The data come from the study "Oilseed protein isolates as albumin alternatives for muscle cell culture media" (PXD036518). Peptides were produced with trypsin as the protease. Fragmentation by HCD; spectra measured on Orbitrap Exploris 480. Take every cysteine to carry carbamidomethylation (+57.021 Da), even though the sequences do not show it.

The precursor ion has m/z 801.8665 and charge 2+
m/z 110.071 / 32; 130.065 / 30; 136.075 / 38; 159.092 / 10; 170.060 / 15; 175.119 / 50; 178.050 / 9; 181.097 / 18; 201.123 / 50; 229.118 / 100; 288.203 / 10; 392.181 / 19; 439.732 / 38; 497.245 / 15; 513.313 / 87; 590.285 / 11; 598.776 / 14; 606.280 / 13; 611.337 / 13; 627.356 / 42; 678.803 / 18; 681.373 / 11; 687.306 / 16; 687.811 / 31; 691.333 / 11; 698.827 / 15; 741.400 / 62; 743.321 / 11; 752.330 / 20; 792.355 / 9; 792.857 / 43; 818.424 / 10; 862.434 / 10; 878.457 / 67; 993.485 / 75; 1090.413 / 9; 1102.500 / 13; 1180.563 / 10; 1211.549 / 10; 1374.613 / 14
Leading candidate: VEYW(diox)DHNNPQIR
Match probability: 90%
PTMs: dioxidation on W4 | Chemical formula: C70H99N21O23 | Theoretical neutral mass: 1601.7223 Da | Mass error: -2.4 ppm | Bond coverage: 10 of 11 | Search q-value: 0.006 | Observed mass: 1601.718 Da | Stretches of unproven order: P9-Q10
Matched peaks:
| m/z | ion |
|---|---|
| 110.071 | imm. H |
| 136.075 | imm. Y |
| 159.092 | imm. W |
| 175.119 | y1+ |
| 201.123 | a2+ |
| 229.118 | b2+ |
| 288.203 | y2+ |
| 392.181 | b3+ |
| 439.732 | y7++ |
| 497.245 | y8++ |
| 513.313 | y4+ |
| 606.280 | y9++ |
| 627.356 | y5+ |
| 678.803 | y10-H2O++ |
| 687.811 | y10++ |
| 741.400 | y6+ |
| 743.321 | y11-H2O++ |
| 752.330 | y11++ |
| 792.857 | precursor-H2O++ |
| 878.457 | y7+ |
| 993.485 | y8+ |
| 1090.413 | b8+ |
| 1211.549 | y9+ |
| 1374.613 | y10+ |